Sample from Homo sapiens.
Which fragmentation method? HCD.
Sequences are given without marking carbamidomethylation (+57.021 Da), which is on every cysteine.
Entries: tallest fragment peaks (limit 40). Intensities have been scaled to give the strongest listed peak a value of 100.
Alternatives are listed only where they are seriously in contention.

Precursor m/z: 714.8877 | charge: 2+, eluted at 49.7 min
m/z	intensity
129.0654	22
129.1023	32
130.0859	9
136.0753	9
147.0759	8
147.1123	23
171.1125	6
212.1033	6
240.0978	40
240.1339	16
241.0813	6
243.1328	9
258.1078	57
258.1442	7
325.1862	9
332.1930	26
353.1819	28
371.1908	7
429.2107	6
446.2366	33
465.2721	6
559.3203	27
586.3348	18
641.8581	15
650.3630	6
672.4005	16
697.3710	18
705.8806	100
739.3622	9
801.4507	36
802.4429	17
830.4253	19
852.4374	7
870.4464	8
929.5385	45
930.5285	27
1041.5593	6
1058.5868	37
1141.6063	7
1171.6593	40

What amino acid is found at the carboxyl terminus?
Residue: lysine (K).

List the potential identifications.
1. EQLEKELLNGQK - firm

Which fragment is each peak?
mz,ion
129.1023,y1-H2O
130.0859,y1-NH3
147.1123,y1
240.0978,b2-H2O
241.0813,b2-NH3
243.1328,int(LE)
258.1078,b2
258.1442,y2-NH3
332.1930,y3
353.1819,b3-H2O
371.1908,b3
429.2107,y4-NH3
446.2366,y4
465.2721,y8^2
559.3203,y5
586.3348,y10^2
641.8581,y11-NH3^2
650.3630,y11^2
672.4005,y6
705.8806,parent-H2O^2
739.3622,b6-H2O
801.4507,y7
852.4374,b7-H2O
870.4464,b7
929.5385,y8
1041.5593,y9-NH3
1058.5868,y9
1171.6593,y10

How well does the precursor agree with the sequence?
From the calculated m/z, 714.8883, an error of -0.8 ppm follows.

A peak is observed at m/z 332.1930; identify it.
m/z 332.1930 is identified as y3, representing the last 3 residues (GQK), charge 1+.